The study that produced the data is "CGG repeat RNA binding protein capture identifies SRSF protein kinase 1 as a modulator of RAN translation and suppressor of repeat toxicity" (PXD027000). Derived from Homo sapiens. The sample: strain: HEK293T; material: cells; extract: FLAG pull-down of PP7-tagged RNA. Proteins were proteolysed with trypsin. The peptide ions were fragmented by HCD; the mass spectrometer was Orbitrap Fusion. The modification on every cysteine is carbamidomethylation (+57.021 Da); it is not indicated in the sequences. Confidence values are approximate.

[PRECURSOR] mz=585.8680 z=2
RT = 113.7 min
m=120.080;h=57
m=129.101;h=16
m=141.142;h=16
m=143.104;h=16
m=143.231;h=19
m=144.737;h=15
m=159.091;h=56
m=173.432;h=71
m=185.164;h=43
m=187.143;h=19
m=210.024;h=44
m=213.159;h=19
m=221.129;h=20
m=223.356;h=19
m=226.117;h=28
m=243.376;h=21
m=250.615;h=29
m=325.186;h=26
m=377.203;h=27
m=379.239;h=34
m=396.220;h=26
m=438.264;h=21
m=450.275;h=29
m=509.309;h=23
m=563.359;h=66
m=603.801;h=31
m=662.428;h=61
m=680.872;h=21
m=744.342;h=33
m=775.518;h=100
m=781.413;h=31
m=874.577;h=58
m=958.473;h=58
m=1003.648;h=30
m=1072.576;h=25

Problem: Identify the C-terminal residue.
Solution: R, that is, arginine.

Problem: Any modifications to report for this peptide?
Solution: Yes, modified as follows: a heavy SILAC label on R11.

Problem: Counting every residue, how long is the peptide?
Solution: Length: 11 residues.

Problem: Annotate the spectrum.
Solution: 379.24 is y3 +PTR(+6.02); 450.28 is y4 +A; 563.36 is y5 +L; 662.43 is y6 +V; 775.52 is y7 +L; 874.58 is y8 +V; 396.22 is b4; 509.31 is b5 +L; 325.19 is int. PQV

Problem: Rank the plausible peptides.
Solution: APQVLVLAPTR(+6.02)
Confidence: confident